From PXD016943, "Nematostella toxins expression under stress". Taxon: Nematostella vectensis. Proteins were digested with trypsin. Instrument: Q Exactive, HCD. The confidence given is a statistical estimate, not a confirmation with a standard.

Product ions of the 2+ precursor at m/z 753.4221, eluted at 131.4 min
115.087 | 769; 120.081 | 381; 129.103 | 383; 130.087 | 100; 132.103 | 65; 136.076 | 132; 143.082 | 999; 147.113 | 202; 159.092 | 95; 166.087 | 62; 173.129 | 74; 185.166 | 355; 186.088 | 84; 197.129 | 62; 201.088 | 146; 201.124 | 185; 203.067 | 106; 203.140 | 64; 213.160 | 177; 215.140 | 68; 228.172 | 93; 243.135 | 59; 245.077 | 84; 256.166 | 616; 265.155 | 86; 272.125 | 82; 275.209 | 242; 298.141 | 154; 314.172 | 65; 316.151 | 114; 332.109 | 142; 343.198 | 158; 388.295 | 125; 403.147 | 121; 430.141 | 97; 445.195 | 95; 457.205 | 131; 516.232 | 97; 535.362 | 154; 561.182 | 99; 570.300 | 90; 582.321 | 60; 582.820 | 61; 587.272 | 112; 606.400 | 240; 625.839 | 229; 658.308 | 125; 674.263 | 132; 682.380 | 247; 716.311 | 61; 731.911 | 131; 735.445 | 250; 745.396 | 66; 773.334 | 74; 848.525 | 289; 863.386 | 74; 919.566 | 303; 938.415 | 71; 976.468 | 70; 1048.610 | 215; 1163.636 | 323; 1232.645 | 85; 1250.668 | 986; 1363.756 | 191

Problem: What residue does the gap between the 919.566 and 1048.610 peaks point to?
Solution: Measured gap 129.044 versus residue mass 129.043: a match to glutamate (E).

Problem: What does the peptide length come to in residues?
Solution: 13 residues in total.

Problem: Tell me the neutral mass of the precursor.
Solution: 1504.830 Da = 2 × (m/z − 1.00728).

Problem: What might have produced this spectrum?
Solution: (carb)-VISDEALEAFLKK, probable

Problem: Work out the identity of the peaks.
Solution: {"115.09": "a1", "120.08": "imm(F)", "129.10": "y1-18", "130.09": "y1-17", "143.08": "b1", "147.11": "y1", "173.13": "internal-IS-28", "201.09": "internal-EA", "201.12": "internal-IS", "203.07": "internal-SD", "215.14": "internal-LE-28", "228.17": "a2", "243.14": "internal-LE", "245.08": "internal-DE", "256.17": "b2", "275.21": "y2", "298.14": "internal-ISD-18", "314.17": "internal-EAL", "316.15": "internal-ISD", "332.11": "internal-SDE", "343.20": "b3", "388.30": "y3", "403.15": "internal-SDEA", "445.20": "internal-ISDE", "535.36": "y4", "582.32": "y10^2+", "582.82": "y10^2+ iso1", "587.27": "b5", "606.40": "y5", "625.84": "y11^2+", "658.31": "b6", "682.38": "y12^2+", "735.45": "y6", "848.53": "y7", "919.57": "y8", "1048.61": "y9", "1163.64": "y10", "1250.67": "y11", "1363.76": "y12"}

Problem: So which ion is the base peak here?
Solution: The signal at m/z 143.082 is annotated b1: the first residue (V), charge 1+.